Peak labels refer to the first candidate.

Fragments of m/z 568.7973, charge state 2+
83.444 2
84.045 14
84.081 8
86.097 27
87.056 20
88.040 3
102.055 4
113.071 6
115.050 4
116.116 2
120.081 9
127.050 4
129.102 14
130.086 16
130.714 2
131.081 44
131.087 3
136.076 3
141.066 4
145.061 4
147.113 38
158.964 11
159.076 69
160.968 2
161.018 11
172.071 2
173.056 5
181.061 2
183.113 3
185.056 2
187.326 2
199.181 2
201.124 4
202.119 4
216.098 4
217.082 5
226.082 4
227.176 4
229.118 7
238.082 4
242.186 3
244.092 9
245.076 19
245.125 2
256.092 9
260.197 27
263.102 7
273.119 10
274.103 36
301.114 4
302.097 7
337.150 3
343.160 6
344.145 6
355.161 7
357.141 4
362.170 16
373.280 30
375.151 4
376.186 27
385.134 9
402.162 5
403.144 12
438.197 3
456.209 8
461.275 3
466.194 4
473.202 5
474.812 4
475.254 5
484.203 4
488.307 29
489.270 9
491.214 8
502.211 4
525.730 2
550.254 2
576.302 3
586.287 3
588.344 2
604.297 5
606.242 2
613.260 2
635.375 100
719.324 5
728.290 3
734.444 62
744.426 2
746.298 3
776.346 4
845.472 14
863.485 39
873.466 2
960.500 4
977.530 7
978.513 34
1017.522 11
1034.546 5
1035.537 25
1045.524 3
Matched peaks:
  147.113 y1
  260.197 y2
  373.280 y3
  488.307 y4
  635.375 y5
  734.444 y6
  863.485 y7
  978.513 y8
  1035.537 y9
  159.076 b2
  274.103 b3
  403.144 b4
  502.211 b5
  129.102 y1-18
  130.086 y1-17
  242.186 y2-18
  845.472 y7-18
  960.500 y8-18
  1017.522 y9-18
  141.066 b2-18
  256.092 b3-18
  385.134 b4-18
  484.203 b5-18
  746.298 b7-18
  131.081 a2
  375.151 a4
  145.061 GN[Deamidated]-28 internal
  173.056 GN[Deamidated] internal
  199.181 LL-28 internal
  201.124 EV-28 internal
  217.082 N[Deamidated]E-28 internal
  227.176 LL internal
  229.118 EV internal
  245.076 N[Deamidated]E internal
  263.102 FD internal
  302.097 GN[Deamidated]E internal
  344.145 N[Deamidated]EV internal
  362.170 VFD internal
  376.186 EVF internal
  475.254 VFDL internal
  489.270 FDLL internal
  491.214 N[Deamidated]EVF internal
  84.045 imm. E-18
  84.081 imm. K-17
  86.097 imm. L/I
  88.040 imm. D
  102.055 imm. E
  120.081 imm. F
Suggested sequence: TGN[Deamidated]EVFDLLK
Est. probability: 99%
Mods: deamidation on N3
Formula: C51H81N11O18
Monoisotopic mass: 1135.5761 Da
Share of listed intensity explained: 79%
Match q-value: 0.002
From protein: ABC efflux transporter, ATP-binding protein (NVIE_028580, A0A060HVQ3)
Organism: Nitrososphaera viennensis
Neutral mass: 1135.580 Da

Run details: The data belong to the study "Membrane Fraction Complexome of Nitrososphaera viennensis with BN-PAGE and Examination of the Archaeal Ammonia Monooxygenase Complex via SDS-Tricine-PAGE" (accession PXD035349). Organism(s): Nitrososphaera viennensis EN76. Conditions of this sample: strain: EN76; material: membrane fraction; medium: freshwater medium with ammonium chloride and pyruvate; setting: continuous bioreactor culture; extract: n-dodecyl-beta-D-maltoside solubilised membrane proteins, gel bands. Proteins were subjected to digestion with trypsin. Instrument = Q Exactive HF. Processing: isotope clusters collapsed and converted to charge 1; other peaks left as measured.